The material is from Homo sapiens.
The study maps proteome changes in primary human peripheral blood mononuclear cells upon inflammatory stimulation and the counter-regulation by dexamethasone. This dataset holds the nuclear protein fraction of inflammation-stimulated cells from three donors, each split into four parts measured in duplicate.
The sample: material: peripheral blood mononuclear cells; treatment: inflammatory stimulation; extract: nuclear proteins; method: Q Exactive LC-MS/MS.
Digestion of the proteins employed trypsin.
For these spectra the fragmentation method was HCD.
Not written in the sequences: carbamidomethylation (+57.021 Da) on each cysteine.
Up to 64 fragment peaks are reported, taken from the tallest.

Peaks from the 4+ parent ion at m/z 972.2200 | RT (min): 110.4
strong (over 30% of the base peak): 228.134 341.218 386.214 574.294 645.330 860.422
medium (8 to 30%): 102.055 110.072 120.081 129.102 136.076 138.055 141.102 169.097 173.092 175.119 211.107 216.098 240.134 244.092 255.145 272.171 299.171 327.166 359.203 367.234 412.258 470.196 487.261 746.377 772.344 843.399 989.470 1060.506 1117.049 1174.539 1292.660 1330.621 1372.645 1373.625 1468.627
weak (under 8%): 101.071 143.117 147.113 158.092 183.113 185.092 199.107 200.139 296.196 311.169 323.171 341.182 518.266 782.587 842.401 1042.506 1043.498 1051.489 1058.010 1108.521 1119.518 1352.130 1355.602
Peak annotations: 228.134 is b2, 341.218 is b3, 645.330 is y6, 860.422 is y8, 574.294 is y5, 746.377 is y7, 359.203 is y3, 989.470 is y9, 175.119 is y1, 240.134 is APA internal, 169.097 is AP internal, 272.171 is y2, 843.399 is y8-NH3, 1372.645 is y13, 299.171 is NLA internal, 1060.506 is y10, 412.258 is b4, 487.261 is y4, 1174.539 is y11, 211.107 is b2-NH3, 141.102 is AP-CO internal, 102.055 is imm(E), 244.092 is NE internal, 255.145 is y2-NH3, 173.092 is AT internal, 110.072 is imm(H), 1117.049 is y21²⁺, 216.098 is TN internal, 1355.602 is y13-NH3, 158.092 is y1-NH3, 323.171 is y6²⁺, 842.401 is y8-H2O, 1043.498 is b21²⁺, 199.107 is PT internal, 185.092 is PS internal, 1352.130 is y26²⁺, 1108.521 is y21-NH3²⁺, 341.182 is PAAT internal, 311.169 is APAA internal, 200.139 is a2, 101.071 is imm(Q)
Proposed peptide: LNLAPAATTSNEPSGN[Deamidated]NPPTHLSLDPTNAENTASQSPR (40%); alternatively LNLAPAATTSNEPSGNN[Deamidated]PPTHLSLDPTNAENTASQSPR (40%); alternatively LNLAPAATTSN[Deamidated]EPSGNNPPTHLSLDPTNAENTASQSPR (10%)
These differ only in where the modification sits.